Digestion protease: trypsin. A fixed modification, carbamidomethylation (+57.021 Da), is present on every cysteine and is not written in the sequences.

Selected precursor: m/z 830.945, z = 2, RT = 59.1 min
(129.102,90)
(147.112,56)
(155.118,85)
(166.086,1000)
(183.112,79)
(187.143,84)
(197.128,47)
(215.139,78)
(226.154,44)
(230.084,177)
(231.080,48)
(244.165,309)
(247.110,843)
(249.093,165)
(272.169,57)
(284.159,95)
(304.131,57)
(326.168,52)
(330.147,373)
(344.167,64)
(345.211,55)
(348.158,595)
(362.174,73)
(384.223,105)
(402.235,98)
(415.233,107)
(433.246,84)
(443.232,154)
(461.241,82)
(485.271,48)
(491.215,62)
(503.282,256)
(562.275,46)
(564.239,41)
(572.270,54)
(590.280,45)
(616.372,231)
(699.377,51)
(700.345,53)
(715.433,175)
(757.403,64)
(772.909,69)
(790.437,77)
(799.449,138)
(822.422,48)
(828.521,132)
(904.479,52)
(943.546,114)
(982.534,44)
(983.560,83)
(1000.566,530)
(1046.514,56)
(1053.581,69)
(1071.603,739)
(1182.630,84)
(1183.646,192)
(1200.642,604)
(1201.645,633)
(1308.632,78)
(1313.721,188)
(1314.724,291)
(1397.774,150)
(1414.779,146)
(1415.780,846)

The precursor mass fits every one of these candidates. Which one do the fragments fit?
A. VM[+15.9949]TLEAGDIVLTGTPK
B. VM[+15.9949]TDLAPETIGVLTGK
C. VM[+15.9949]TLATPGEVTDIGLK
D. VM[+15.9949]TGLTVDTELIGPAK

The answer is A.

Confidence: 0.99
Assigned peaks: 129.102 is y1-18 | 147.112 is y1 | 183.112 is b2-64 | 187.143 is TL-28 internal | 197.128 is TL-18 internal | 215.139 is TL internal | 226.154 is y2-18 | 244.165 is y2 | 247.110 is b2 | 284.159 is b3-64 | 330.147 is b3-18 | 345.211 is y3 | 348.158 is b3 | 362.174 is M[+15.9949]TL internal | 384.223 is y4-18 | 402.235 is y4 | 433.246 is a4 | 443.232 is b4-18 | 461.241 is b4 | 485.271 is y5-18 | 491.215 is M[+15.9949]TLE internal | 503.282 is y5 | 572.270 is b5-18 | 590.280 is b5 | 616.372 is y6 | 699.377 is y14-17^2 | 715.433 is y7 | 822.422 is precursor-17^2 | 828.521 is y8 | 943.546 is y9 | 1000.566 is y10 | 1053.581 is y11-18 | 1071.603 is y11 | 1182.630 is y12-18 | 1200.642 is y12 | 1201.645 is y12 iso1 | 1313.721 is y13 | 1314.724 is y13 iso1 | 1414.779 is y14